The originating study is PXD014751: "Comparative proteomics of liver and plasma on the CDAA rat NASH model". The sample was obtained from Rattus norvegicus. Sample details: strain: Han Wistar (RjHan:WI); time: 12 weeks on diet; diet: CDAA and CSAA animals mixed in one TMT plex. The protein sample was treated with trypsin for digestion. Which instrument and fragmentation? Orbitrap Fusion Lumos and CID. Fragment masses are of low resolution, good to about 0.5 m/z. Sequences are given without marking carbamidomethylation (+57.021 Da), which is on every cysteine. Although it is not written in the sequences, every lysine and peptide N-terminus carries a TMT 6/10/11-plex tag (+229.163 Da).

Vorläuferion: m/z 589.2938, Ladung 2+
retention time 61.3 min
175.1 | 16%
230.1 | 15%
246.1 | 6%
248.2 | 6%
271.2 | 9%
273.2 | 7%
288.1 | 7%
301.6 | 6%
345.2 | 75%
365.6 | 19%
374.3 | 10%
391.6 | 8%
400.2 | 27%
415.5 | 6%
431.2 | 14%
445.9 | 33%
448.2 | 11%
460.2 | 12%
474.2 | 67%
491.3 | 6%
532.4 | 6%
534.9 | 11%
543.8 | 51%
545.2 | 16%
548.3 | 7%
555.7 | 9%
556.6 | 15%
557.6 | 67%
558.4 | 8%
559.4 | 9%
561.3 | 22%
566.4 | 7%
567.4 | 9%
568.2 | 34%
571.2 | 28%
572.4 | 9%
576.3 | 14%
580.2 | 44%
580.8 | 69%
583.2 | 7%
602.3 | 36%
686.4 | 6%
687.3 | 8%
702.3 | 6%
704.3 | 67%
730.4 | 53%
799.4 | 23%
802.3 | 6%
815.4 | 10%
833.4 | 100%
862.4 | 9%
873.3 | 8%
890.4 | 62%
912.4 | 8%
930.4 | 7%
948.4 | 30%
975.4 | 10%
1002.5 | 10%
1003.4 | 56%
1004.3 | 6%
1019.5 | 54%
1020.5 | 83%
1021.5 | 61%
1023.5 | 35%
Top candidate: DEQQCLR
Confidence in the match: 99%
Modified residues: only the fixed ones; Chemical formula: C44[13C]4H81N14[15N]O17S; Monoisotopic mass: 1176.5760 Da; Matched intensity: 45%; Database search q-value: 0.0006; From protein: Delta(14)-sterol reductase TM7SF2 (Tm7sf2, A6HZC6); Taxon: Rattus norvegicus
Fragment assignments: y6 (833.4), b1 (345.2), y5 (704.3), b2 (474.2), b5 (890.4), b6 (1003.4), b4 (730.4), parent-H2O++ (580.2), b3 (602.3), y1 (175.1), y3-NH3 (431.2), y4 (576.3), y3 (448.2), a6 (975.4), y6-H2O (815.4), y2-NH3 (271.2), a5 (862.4), b5-NH3 (873.3), y5-NH3 (687.3), y2 (288.1), a4 (702.3), y5-H2O (686.4), b6 iso1 (1004.3)